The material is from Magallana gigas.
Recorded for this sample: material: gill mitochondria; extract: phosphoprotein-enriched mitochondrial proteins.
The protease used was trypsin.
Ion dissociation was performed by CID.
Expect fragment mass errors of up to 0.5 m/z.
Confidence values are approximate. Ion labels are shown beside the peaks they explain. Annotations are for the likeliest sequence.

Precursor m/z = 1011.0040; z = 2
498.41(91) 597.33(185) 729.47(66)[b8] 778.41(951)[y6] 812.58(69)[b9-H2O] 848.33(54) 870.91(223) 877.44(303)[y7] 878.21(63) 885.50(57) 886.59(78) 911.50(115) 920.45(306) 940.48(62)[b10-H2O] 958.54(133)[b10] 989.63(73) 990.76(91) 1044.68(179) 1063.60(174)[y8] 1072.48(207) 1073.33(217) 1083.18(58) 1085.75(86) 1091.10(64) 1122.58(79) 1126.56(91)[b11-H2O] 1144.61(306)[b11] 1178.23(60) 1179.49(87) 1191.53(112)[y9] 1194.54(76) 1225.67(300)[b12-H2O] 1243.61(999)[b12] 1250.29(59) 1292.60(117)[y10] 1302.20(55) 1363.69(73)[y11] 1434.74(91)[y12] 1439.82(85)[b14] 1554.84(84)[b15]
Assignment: ALSDLSAATQWVPVDWVY (prob. 99%)
Modified residues: none; Chemical formula: C95H137N21O28; Matched intensity: 61%; Bonds covered: 9 of 17; Neutral mass: 2019.993 Da